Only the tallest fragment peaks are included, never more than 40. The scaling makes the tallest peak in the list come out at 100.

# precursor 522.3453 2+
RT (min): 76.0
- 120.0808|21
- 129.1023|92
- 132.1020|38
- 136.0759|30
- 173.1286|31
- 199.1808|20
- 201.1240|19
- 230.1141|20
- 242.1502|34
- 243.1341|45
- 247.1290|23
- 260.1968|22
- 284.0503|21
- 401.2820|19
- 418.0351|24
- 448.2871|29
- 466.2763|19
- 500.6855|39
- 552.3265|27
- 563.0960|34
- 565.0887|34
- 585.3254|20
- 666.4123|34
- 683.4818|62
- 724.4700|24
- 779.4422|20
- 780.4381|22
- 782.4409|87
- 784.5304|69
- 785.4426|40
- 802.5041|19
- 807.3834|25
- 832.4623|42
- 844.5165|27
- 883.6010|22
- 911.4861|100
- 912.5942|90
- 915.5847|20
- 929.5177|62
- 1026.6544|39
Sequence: KLKSLLTQL
Confidence: very high
Runners-up: none
Chemical formula: C48H90N12O13; Theoretical neutral mass: 1042.6750 Da; Explained intensity: 28%; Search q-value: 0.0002; Observed mass: 1042.676 Da
Identified fragments:
ion	m/z
b8	912.5942
b7	784.5304
b6	683.4818
y2-17	243.1341
y1	132.1020
y2-18	242.1502
b8-17(2+)	448.2871
y8	915.5847
y7	802.5041

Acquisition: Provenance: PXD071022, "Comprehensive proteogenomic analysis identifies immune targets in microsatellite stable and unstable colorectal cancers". Origin (species): Homo sapiens. The sample: material: primary tumor tissue (colon); clinical group: colorectal adenocarcinoma; extract: HLA class I peptides (W6/32 immunoprecipitation). No digest: the peptides were measured without adding a protease. MS instrument: Orbitrap Ascend.